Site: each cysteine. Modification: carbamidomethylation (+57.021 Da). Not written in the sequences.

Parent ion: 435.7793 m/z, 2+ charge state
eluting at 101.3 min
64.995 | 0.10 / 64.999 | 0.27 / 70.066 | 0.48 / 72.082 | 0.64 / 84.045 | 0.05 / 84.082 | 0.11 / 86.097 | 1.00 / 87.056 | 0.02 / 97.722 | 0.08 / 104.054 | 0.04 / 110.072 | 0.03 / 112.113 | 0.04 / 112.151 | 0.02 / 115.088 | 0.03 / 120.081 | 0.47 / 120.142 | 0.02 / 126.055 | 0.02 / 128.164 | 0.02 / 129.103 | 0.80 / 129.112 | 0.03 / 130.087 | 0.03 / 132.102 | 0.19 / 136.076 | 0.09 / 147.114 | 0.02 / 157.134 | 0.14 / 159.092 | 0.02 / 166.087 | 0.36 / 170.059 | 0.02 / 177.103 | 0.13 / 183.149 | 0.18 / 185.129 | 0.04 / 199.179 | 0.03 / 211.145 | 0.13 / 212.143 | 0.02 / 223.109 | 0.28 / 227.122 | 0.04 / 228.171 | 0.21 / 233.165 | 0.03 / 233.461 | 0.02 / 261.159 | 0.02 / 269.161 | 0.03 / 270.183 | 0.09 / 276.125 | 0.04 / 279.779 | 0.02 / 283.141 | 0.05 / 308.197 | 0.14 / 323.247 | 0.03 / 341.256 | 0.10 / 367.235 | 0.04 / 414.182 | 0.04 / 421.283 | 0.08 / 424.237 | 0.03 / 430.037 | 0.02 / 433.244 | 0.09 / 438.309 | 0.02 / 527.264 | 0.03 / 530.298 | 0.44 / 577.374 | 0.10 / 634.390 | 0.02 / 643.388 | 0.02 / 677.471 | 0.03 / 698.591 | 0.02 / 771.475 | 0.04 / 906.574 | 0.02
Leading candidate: VKLPPLGF
Posterior probability: 0.99
Formula: C44H71N9O9 | Theoretical neutral mass: 869.5375 Da | Cleavages seen: 6 of 7 | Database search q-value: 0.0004 | Neutral mass: 869.544 Da | Specificity: one end was not made by the enzyme
Matched peaks:
mz,ion
70.066,imm. P
72.082,imm. V
84.082,imm. K-NH3
86.097,imm. L/I
120.081,imm. F
166.087,y(1)
211.145,b(2)-NH3
223.109,y(2)
228.171,b(2)
308.197,internal-LPP
323.247,b(3)-H2O
341.256,b(3)
421.283,b(4)-NH3
433.244,y(4)
438.309,b(4)
530.298,y(5)
643.388,y(6)
771.475,y(7)

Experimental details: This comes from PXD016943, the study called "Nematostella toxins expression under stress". Organism(s): Nematostella vectensis. Experimental condition: material: whole polyps (3 females pooled); strain: North Carolina population; treatment: control (20 °C, normal conditions). The proteins were cleaved with trypsin. Spectra were acquired by HCD fragmentation; the instrument was Q Exactive.